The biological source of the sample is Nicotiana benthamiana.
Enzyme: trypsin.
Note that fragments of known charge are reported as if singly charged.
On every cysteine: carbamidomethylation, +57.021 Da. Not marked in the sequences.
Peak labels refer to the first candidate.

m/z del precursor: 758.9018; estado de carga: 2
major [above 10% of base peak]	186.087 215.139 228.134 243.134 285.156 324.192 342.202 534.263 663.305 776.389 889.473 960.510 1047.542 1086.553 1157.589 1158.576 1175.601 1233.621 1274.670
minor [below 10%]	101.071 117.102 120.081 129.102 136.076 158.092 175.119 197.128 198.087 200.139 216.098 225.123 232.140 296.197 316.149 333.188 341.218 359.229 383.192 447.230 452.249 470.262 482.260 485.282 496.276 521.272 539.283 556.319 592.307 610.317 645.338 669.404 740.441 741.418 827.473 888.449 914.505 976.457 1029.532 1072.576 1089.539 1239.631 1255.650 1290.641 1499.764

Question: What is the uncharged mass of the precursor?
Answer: 1515.789 Da, the result of (m/z minus 1.00728) times 2.

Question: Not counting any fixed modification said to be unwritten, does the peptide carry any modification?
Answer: The answer is no.

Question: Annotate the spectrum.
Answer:
175.119 → y1
232.140 → y2
333.188 → y3
447.230 → y4
534.263 → y5
663.305 → y6
776.389 → y7
889.473 → y8
960.510 → y9
1047.542 → y10
1175.601 → y11
1274.670 → y12
243.134 → b2
342.202 → b3
470.262 → b4
741.418 → b7
158.092 → y1-NH3
1029.532 → y10-H2O
1157.589 → y11-H2O
1158.576 → y11-NH3
225.123 → b2-H2O
324.192 → b3-H2O
452.249 → b4-H2O
539.283 → b5-H2O
610.317 → b6-H2O
215.139 → a2
198.087 → internal QS-H2O
200.139 → internal VQ-CO
216.098 → internal QS
228.134 → internal VQ
341.218 → internal LVQ
101.071 → immonium Q

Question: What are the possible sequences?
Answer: ELVQSALLESNTGR [99%]